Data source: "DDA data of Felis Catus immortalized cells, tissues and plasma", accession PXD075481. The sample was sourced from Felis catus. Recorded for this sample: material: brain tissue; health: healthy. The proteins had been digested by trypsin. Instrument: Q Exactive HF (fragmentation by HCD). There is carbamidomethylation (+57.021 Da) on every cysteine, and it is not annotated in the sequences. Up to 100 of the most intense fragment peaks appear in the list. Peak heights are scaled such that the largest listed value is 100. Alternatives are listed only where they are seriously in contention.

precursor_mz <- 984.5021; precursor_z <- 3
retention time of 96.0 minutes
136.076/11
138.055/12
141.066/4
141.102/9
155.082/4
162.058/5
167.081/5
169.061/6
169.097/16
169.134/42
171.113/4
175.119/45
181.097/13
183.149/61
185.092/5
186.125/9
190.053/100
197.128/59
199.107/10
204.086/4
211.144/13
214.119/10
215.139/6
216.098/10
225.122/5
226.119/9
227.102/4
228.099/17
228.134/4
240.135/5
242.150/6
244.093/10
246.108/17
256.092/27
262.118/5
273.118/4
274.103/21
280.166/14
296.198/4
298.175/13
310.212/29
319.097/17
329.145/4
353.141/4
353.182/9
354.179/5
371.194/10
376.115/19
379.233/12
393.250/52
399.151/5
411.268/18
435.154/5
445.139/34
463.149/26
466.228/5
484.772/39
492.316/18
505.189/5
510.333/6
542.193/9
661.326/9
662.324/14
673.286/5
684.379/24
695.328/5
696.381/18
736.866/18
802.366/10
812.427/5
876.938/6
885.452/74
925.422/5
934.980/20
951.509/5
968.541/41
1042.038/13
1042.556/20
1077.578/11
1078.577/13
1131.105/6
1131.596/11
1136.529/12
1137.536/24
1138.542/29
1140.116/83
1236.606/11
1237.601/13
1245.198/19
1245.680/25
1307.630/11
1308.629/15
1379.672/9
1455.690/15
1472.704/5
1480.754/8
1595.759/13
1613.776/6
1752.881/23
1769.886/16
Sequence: (+42.01)-M(+15.99)EGSPIPVLTVPTVPYEDQRPAGGGGLR (confidence 90%)
Modifications: acetylation on the N-terminus and oxidation on M1
Formula: C129H207N35O42S
Calculated mass: 2950.4859 Da
Error: -0.5 ppm
Observed mass: 2950.484 Da
Ions assigned: [(175.119, "y1 +R"), (684.379, "y8"), (968.541, "y10 +QR"), (484.772, "y10++"), (1472.704, "y14"), (736.866, "y14++"), (1769.886, "y17 +PTV"), (885.452, "y17++"), (934.980, "y18++ +V"), (1042.038, "y20++ +LT"), (1140.116, "y22++ +PV"), (1245.198, "y24++ +PI"), (190.053, "b1 +(+42.01)-M(+15.99)"), (319.097, "b2 +E"), (376.115, "b3 +G"), (463.149, "b4 +S"), (673.286, "b6 +PI"), (951.509, "y10-NH3"), (1455.690, "y14-NH3"), (1752.881, "y17-NH3"), (876.938, "y17-NH3++"), (1131.105, "y22-H2O++"), (1131.596, "y22-NH3++"), (399.151, "b4-CH4SO"), (445.139, "b4-H2O"), (542.193, "b5-H2O"), (162.058, "a1"), (435.154, "a4"), (141.102, "int PA-CO"), (167.081, "int SP-H2O"), (169.097, "int PA"), (169.134, "int PV-CO"), (171.113, "int GL"), (181.097, "int PT-H2O"), (183.149, "int PI-CO"), (185.092, "int SP"), (197.128, "int PV"), (199.107, "int PT"), (211.144, "int PI"), (215.139, "int LT"), (226.119, "int PAG"), (228.134, "int GGL"), (244.093, "int DQ"), (256.092, "int EGS-H2O"), (274.103, "int EGS"), (280.166, "int SPI-H2O"), (298.175, "int SPI"), (310.212, "int IPV"), (505.189, "int PYED"), (510.333, "int PVLTV"), (136.076, "imm. Y")]
Probably mixed in: GTGGVDTAAVGGVFDVSNADR, charge 2, m/z 982.96; its peaks: b3 216.098, b4 273.118, y6 661.326, y11 1136.529